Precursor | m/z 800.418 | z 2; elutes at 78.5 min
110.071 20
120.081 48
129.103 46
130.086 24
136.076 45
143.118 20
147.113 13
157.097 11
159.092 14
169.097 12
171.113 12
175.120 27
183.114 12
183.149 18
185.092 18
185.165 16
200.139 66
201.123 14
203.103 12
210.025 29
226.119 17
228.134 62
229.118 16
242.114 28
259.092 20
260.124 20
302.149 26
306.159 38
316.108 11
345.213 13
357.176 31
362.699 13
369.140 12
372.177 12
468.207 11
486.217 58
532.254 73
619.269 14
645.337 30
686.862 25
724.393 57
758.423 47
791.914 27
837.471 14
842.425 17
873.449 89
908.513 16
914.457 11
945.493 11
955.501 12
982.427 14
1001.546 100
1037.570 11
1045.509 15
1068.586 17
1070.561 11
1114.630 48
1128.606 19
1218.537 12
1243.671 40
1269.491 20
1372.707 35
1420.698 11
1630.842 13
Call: NLEEIKDLLPEMR
Assignment confidence: 0.90
Modified residues: none; Explained intensity: 55%; Protein's organism: Homo sapiens
Marked peaks: y1 = 175.120, a2 = 200.139, int. DL-CO = 201.123, b2 = 228.134, int. DL = 229.118, int. EE = 259.092, y2 = 306.159, b3 = 357.176, int. LEE = 372.177, b4-H2O = 468.207, b4 = 486.217, y4 = 532.254, y5 = 645.337, y11++ = 686.862, y6 = 758.423, parent-NH3++ = 791.914, b7 = 842.425, y7 = 873.449, b8 = 955.501, y8 = 1001.546, b9 = 1068.586, y9 = 1114.630, y10 = 1243.671, y11 = 1372.707

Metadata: Sample origin: Homo sapiens. Conditions of this sample: material: lung tissue; clinical group: lung adenocarcinoma tumor; method: nanoLC-MS/MS, Q Exactive Plus, data-dependent, label-free. Fragmented by HCD.